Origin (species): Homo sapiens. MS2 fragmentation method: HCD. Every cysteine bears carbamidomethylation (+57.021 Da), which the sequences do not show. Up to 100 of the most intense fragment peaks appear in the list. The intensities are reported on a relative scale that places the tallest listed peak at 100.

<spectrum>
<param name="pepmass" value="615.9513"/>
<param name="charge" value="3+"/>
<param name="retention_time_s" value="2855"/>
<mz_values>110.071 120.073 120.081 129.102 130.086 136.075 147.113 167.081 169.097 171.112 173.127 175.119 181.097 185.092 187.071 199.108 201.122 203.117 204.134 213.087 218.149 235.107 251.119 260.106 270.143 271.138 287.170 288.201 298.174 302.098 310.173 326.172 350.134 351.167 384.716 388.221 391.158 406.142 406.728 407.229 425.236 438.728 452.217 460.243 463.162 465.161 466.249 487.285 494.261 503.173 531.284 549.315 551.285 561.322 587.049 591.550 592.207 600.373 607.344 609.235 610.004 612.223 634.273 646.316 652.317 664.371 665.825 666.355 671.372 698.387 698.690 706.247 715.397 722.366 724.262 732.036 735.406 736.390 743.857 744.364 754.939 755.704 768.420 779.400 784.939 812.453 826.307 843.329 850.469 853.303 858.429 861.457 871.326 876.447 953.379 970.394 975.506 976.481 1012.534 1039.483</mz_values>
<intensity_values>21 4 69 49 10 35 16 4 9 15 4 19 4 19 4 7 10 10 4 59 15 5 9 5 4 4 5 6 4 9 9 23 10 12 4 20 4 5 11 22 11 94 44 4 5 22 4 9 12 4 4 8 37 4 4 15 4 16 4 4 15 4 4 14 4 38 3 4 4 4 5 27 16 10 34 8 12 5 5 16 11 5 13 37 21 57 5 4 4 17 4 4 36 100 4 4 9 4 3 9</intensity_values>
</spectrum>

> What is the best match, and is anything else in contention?
QMYGEDFVPDIVTM(+15.99)GK (almost certain, 99%)

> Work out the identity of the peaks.
120.081  Imm-F
129.102  y1-H2O
130.086  y1-NH3
136.075  Imm-Y
147.113  y1
173.127  int. VT-CO
185.092  int. PD-CO
187.071  int. GE
201.122  int. VT
204.134  y2
213.087  int. PD
260.106  b2
287.170  y3-CH4SO
302.098  int. GED
326.172  int. PDI
350.134  int. YGE
351.167  y3
388.221  y4-CH4SO
406.142  b3-NH3
406.728  y8-CH4SO 2+
425.236  int. VPDI
438.728  y8 2+
452.217  y4
463.162  b4-NH3
465.161  int. YGED
487.285  y5-CH4SO
551.285  y5
592.207  b5-NH3
600.373  y6-CH4SO
609.235  b5
664.371  y6
706.247  b6-H2O
715.397  y7-CH4SO
724.262  b6
779.400  y7
812.453  y8-CH4SO
843.329  a7
858.429  y8-H2O
871.326  b7
876.447  y8
953.379  b8-NH3
970.394  b8
975.506  y9